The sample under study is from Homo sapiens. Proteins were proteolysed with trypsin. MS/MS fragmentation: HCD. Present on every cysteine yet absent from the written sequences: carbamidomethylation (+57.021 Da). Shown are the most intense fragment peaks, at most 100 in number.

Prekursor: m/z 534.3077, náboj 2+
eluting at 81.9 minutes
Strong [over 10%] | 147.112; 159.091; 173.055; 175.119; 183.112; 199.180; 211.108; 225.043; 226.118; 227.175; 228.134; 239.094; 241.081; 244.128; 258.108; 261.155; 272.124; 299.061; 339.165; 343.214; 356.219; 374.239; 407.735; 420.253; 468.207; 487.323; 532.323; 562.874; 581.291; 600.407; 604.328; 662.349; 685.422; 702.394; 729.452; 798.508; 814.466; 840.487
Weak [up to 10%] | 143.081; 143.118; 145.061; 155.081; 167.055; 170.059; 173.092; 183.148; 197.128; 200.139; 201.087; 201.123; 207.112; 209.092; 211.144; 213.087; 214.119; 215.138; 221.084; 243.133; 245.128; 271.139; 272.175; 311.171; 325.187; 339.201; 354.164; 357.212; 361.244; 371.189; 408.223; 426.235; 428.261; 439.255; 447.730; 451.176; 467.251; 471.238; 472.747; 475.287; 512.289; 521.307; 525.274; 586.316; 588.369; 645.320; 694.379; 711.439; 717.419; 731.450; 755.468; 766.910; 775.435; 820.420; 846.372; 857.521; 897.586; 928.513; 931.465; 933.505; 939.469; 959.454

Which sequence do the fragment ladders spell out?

From precursor m/z 534.3077 and charge 2+, the neutral mass comes to 1066.601 Da.

The y series goes from the C-terminus, and its starting value is water plus a proton (19.018):
y1 147.112: +128.094 = K
y2 261.155: +114.043 = N
y3 374.239: +113.084 = L/I
y4 487.323: +113.084 = L/I
y5 600.407: +113.084 = L/I
y6 729.452: +129.045 = E
From the end of the y ladder to the whole peptide (MH+): 338.16 = a gap, left open

b ladder, starting at 1.007 for a proton, read from the N-terminus:
b? 211.108: +210.101 = a gap, left open
b? 339.165: +128.057 = Q
b? 468.207: +129.042 = E
b? 581.291: +113.084 = L/I
b? 694.379: +113.088 = L/I
Gap from the last b ion to MH+ - H2O: 355.22 = a gap, left open

Combined: (210.101 Da)QELLLNK. These steps give only the mass of each gap. I and L are not distinguished.

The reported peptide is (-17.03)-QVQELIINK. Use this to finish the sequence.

210.101: (-17.03)-QV, 210.100 by calculation
The peptide's calculated mass is 1066.602 Da.

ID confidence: confident
Peaks accounted for:
m/z 468.207: b4
m/z 339.165: b3
m/z 261.155: y2
m/z 374.239: y3
m/z 487.323: y4
m/z 183.112: a2
m/z 729.452: y6
m/z 258.108: int QE
m/z 600.407: y5
m/z 420.253: y7-18(2+)
m/z 211.108: b2
m/z 147.112: y1
m/z 581.291: b5
m/z 244.128: y2-17
m/z 228.134: int VQ
m/z 840.487: y7-17
m/z 199.180: int LI-28
m/z 356.219: y6-18(2+)
m/z 227.175: int LI
m/z 711.439: y6-18
m/z 357.212: y3-17
m/z 200.139: int VQ-28
m/z 371.189: int QEL
m/z 311.171: a3
m/z 243.133: int EL
m/z 215.138: int EL-28
m/z 694.379: b6